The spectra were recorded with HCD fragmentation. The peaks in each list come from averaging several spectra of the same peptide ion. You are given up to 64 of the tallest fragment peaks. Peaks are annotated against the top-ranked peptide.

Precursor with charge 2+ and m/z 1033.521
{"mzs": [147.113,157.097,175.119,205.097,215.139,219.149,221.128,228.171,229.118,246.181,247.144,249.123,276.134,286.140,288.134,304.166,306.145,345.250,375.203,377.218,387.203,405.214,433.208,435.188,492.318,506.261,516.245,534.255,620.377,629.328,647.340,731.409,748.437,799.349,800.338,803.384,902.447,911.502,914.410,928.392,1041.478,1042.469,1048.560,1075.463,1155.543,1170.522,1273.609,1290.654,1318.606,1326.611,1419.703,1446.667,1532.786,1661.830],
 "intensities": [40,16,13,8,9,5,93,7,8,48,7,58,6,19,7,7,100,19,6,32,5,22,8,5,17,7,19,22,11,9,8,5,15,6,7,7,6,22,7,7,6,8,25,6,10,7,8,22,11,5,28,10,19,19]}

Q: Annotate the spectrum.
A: 147.11 is y1, 246.18 is y2, 345.25 is y3, 492.32 is y4, 620.38 is y5, 748.44 is y6, 911.50 is y7, 1048.56 is y8, 1290.65 is y10, 1419.70 is y11, 1532.79 is y12, 1661.83 is y13, 249.12 is b2, 306.15 is b3, 405.21 is b4, 534.26 is b5, 647.34 is b6, 1155.54 is b10, 1318.61 is b11, 1446.67 is b12, 228.17 is y2-H2O, 731.41 is y6-NH3, 288.13 is b3-H2O, 387.20 is b4-H2O, 516.25 is b5-H2O, 629.33 is b6-H2O, 221.13 is a2, 377.22 is a4, 506.26 is a5, 157.10 is GV internal, 205.10 is FG internal, 219.15 is FV-CO internal, 229.12 is VE internal, 247.14 is FV internal, 276.13 is QF internal, 286.14 is GVE internal, 304.17 is FGV internal, 375.20 is QFV internal, 433.21 is FGVE internal

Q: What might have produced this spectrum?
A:
1) TFGVEIENQHYQQFVVK (99%)

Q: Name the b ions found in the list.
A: b2, b3, b4, b5, b6, b10, b11 and b12.